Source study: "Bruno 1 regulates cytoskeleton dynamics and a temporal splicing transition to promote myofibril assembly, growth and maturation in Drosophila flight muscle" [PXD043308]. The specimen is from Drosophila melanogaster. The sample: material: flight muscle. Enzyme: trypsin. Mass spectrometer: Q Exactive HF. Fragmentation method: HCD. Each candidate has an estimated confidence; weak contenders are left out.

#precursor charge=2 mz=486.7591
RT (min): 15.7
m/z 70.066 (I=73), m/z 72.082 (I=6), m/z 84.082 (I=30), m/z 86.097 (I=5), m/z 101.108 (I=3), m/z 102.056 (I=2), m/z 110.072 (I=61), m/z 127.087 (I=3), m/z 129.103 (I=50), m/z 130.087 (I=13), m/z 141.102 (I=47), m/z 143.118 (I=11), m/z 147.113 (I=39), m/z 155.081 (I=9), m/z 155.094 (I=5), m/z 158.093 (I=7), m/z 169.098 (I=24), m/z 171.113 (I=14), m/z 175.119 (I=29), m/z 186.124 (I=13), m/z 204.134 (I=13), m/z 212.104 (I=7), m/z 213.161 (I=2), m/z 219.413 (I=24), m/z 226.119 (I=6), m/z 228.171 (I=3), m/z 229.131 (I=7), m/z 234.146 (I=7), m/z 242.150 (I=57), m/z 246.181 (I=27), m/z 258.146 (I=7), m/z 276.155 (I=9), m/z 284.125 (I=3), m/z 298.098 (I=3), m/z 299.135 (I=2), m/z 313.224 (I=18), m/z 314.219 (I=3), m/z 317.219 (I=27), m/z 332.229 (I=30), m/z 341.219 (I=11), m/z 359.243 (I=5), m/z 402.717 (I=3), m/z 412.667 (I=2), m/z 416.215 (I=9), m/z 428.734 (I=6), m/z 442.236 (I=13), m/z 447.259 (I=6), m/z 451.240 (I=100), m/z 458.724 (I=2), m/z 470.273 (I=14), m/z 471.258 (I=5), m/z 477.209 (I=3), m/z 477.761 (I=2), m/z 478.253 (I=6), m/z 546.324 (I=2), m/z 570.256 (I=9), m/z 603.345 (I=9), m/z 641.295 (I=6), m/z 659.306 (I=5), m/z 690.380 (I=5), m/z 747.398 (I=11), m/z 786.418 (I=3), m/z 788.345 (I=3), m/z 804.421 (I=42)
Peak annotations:
147.113  y1+
332.229  y2+
447.259  y3+
546.324  y4+
603.345  y5+
690.380  y6+
747.398  y7+
804.421  y8+
402.717  y8++
451.240  y9++
169.098  b2+
226.119  b3+
641.295  b8+
129.103  y1-H2O+
130.087  y1-NH3+
314.219  y2-H2O+
786.418  y8-H2O+
442.236  y9-H2O++
141.102  a2+
477.761  precursor-H2O++
478.253  precursor-NH3++
127.087  int. PG-CO
155.081  int. PG
212.104  int. PGG
299.135  int. PGGS
70.066  Imm-P
72.082  Imm-V
84.082  Imm-K-NH3
101.108  Imm-K
Match: APGGSGVDK(+57.02)K - likely, 75% or none of these - long shot, 25%